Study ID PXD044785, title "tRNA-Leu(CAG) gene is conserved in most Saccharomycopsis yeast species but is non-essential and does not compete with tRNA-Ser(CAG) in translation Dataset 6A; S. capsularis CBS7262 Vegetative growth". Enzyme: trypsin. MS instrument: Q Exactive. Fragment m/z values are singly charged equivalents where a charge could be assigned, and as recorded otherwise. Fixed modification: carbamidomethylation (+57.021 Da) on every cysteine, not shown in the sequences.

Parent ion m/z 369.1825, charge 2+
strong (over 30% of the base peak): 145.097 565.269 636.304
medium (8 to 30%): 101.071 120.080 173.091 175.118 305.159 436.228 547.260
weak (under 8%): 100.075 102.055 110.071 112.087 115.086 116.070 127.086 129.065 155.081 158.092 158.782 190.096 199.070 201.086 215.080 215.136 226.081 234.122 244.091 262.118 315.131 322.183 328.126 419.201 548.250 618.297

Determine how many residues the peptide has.
Peptide length = 7 residues.

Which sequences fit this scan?
TADGAFR
Probability correct: 85%
Not ruled out: anything else (prob. 15%)

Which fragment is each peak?
y1 (175.12), y2 (322.18), y5 (565.27), y6 (636.30), b2 (173.09), y1-NH3 (158.09), y2-NH3 (305.16), y5-H2O (547.26), y5-NH3 (548.25), y6-H2O (618.30), b2-H2O (155.08), a2 (145.10), internal GA-CO (101.07), internal GA (129.07), internal ADG (244.09), imm. R-NH3 (112.09), imm. F (120.08)

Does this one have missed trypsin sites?
Missed sites: 0.

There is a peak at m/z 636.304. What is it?
m/z 636.304 is y6: the last 6 residues (ADGAFR), charge 1+.

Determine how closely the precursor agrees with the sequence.
+0.1 ppm, based on a calculated m/z of 369.1825.